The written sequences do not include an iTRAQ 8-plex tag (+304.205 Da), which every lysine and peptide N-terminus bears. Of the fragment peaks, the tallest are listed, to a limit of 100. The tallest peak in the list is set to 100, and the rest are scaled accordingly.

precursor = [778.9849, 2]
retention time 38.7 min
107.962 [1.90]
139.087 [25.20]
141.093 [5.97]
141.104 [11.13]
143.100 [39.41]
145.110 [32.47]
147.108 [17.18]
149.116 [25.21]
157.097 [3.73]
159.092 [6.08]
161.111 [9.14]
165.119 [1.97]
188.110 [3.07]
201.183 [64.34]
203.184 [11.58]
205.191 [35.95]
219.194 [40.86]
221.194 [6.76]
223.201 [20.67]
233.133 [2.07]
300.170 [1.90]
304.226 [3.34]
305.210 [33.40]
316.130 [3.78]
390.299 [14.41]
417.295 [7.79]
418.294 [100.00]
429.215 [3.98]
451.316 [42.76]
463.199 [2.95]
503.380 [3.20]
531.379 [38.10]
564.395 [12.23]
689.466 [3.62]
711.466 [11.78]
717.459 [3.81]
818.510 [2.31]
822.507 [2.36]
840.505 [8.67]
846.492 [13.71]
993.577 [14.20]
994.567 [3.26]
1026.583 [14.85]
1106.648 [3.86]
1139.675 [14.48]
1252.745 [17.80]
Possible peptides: {"IIWEFIK": "confident"}
Modified residues: only the fixed ones; Formula: C63[13C]14H121N15[15N]2O16; Calculated monoisotopic mass: 1555.9588 Da; Mass error: -2.3 ppm; Intensity explained: 46%; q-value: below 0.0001
Identified fragments: 418.29 (b1); 451.32 (y1); 531.38 (b2); 305.21 (whole tag); 1026.58 (y5); 1139.68 (y6); 390.30 (a1); 993.58 (b5); 846.49 (b4); 564.40 (y2); 711.47 (y3); 840.51 (y4); 159.09 (W immonium); 1106.65 (b6); 717.46 (b3); 316.13 (int(WE)); 689.47 (a3); 503.38 (a2); 822.51 (y4-H2O); 300.17 (int(IW))

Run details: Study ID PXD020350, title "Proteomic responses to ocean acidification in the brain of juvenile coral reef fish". The sample was sourced from Acanthochromis polyacanthus. Conditions of this sample: material: whole brain; time: juvenile, 5 weeks old; extract: protein, tryptic peptides, SCX fractionated; mixed channels: control and elevated CO2 (short-term, long-term, inter-generational) for sensitive and tolerant parental phenotypes. The digesting enzyme was trypsin. The instrument used was Q Exactive HF.